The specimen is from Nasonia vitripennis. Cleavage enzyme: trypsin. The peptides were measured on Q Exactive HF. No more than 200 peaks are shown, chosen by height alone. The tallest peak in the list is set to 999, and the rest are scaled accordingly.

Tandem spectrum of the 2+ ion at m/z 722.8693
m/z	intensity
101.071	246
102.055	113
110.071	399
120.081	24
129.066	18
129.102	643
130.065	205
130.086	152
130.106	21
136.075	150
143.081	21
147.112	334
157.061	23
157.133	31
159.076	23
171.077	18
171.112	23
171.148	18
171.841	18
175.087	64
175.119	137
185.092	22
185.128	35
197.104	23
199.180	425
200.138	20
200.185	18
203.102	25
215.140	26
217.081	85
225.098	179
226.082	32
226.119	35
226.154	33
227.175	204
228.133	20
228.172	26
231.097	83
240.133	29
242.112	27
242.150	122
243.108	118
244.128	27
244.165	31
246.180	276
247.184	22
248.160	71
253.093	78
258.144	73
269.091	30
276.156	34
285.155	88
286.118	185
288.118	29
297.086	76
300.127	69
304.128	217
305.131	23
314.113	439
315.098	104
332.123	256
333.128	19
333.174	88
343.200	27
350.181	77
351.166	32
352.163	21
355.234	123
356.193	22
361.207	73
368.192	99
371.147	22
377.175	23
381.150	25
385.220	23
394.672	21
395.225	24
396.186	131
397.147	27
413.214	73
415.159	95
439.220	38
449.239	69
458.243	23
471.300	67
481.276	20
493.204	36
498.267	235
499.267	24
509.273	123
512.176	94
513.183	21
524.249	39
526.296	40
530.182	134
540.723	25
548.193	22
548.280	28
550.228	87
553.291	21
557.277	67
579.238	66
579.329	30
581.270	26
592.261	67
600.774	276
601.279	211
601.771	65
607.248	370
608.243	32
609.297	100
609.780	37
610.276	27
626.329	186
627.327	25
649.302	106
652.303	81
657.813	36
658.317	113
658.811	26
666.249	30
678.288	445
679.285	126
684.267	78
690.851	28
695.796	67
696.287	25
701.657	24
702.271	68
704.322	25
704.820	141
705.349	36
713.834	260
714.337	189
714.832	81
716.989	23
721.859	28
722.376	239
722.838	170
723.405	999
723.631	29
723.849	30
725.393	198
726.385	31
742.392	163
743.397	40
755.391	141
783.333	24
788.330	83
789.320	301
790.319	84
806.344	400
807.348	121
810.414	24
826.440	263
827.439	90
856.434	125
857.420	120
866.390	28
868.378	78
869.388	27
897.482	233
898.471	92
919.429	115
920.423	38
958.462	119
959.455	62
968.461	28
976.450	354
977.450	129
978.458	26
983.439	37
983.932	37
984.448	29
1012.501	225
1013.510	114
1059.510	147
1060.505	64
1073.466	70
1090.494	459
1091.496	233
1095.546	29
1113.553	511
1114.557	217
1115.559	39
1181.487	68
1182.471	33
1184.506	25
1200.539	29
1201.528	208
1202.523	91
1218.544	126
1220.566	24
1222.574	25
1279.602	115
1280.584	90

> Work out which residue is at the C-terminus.
Lysine, written K.

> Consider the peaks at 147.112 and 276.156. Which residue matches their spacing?
Taking the difference yields 129.044, in agreement with glutamate (E), residue mass 129.043.

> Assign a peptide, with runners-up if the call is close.
LLQNGIQAGGC[+57.0215]GEK
Match confidence: 0.90
Next best: n/a

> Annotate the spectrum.
  147.112 y(1) +K
  276.156 y(2) +E
  333.174 y(3) +G
  493.204 y(4) +C[+57.0215]
  550.228 y(5) +G
  607.248 y(6) +G
  678.288 y(7) +A
  806.344 y(8) +Q
  919.429 y(9) +I
  976.450 y(10) +G
  1090.494 y(11) +N
  1218.544 y(12) +Q
  609.780 y(12) 2+
  227.175 b(2) +LL
  355.234 b(3) +Q
  526.296 b(5) +NG
  129.102 y(1)-H2O
  130.086 y(1)-NH3
  258.144 y(2)-H2O
  788.330 y(8)-H2O
  789.320 y(8)-NH3
  394.672 y(8)-H2O 2+
  1073.466 y(11)-NH3
  1200.539 y(12)-H2O
  1201.528 y(12)-NH3
  600.774 y(12)-H2O 2+
  657.813 y(13)-NH3 2+
  509.273 b(5)-NH3
  199.180 a(2)
  285.155 internal-NGI
  356.193 internal-LQN
  413.214 internal-LQNG
  101.071 immonium Q
  102.055 immonium E
  130.106 y(1)-H2O 13C
  200.185 a(2) 13C
  601.279 y(12)-H2O 2+ 13C
  679.285 y(7) 13C
  790.319 y(8)-NH3 13C
  807.348 y(8) 13C
  977.450 y(10) 13C
  978.458 y(10) 13C2
  1091.496 y(11) 13C
  1202.523 y(12)-NH3 13C
Likely also present: HSGM[+15.9949]SEDKGYTTDYYLQR, 3+, precursor 722.98. Ions: y(1) 175.119, b(2) 225.098, y(5) 742.392, y(7) 958.462, y(8) 1059.510, y(9) 1222.574, y(10) 1279.602